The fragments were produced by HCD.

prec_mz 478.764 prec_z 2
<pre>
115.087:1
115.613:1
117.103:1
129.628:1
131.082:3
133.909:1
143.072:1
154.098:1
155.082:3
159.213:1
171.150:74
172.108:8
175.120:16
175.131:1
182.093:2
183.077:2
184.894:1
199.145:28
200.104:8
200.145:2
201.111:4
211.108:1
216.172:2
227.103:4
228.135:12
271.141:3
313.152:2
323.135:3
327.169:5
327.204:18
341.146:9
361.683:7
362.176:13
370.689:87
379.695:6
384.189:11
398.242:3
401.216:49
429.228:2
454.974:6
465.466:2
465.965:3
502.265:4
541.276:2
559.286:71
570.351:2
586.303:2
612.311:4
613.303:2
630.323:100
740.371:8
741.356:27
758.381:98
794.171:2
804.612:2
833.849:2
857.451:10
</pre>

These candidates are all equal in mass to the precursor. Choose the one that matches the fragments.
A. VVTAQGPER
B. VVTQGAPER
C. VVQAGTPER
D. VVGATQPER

C fits best.

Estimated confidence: almost certain
Matched peaks: y1 = 175.120, y3 = 401.216, y4 = 502.265, y5 = 559.286, y6 = 630.323, y7 = 758.381, y7 2+ = 379.695, y8 = 857.451, y8 2+ = 429.228, b2 = 199.145, b3 = 327.204, b4 = 398.242, y3-NH3 = 384.189, y5-H2O = 541.276, y5-H2O 2+ = 271.141, y6-H2O = 612.311, y7-H2O = 740.371, y7-NH3 = 741.356, y7-H2O 2+ = 370.689, a2 = 171.150, int QA-CO = 172.108, int QA = 200.104, int PE = 227.103, int VQ = 228.135, int AGTP = 327.169